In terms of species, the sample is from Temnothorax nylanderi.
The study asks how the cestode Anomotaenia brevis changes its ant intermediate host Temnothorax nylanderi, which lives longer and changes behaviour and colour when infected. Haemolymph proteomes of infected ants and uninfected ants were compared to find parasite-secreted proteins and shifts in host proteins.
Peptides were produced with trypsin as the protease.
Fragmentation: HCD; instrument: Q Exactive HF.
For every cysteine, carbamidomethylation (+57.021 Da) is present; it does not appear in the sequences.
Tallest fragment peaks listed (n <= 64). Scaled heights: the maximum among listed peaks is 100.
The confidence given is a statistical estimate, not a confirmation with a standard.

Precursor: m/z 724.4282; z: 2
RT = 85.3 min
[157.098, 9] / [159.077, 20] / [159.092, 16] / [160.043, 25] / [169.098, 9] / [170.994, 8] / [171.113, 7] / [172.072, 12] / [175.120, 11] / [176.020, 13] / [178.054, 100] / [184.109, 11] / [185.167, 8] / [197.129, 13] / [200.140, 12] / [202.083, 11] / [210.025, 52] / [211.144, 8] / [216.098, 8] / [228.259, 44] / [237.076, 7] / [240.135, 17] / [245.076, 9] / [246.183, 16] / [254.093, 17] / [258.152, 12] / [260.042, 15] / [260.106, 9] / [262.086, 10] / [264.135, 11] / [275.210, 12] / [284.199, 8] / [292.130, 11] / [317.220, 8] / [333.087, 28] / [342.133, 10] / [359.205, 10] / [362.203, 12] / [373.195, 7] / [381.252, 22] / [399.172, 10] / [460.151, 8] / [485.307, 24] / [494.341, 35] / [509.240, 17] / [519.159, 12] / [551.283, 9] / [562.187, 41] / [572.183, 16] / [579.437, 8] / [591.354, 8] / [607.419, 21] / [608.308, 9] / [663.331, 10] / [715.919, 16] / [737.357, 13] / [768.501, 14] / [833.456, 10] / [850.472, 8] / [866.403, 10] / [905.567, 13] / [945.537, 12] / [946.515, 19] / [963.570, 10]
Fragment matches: 246.183: y(2)+ +VK, 317.220: y(3)+ +A, 485.307: y(5)+ +PA, 768.501: y(8)+ +GLL, 905.567: y(9)+ +H, 260.106: b(2)+ +QM, 373.195: b(3)+ +L, 850.472: b(8)+, 663.331: b(6)-NH3+, 945.537: b(9)-H2O+, 946.515: b(9)-NH3+, 715.919: prec-NH3++
Proposed peptides:
* QMLGIHGLLPAAVK [99%]
Mods: none
Formula: C66H114N18O16S
Theoretical neutral mass: 1446.8381 Da
Mass error: +2.6 ppm
Backbone bonds with an ion: 8 of 13
Neutral mass: 1446.842 Da
Residues whose order the peaks leave open: Q1-M2, G4-I5, G7-L8, P10-A11, V13-K14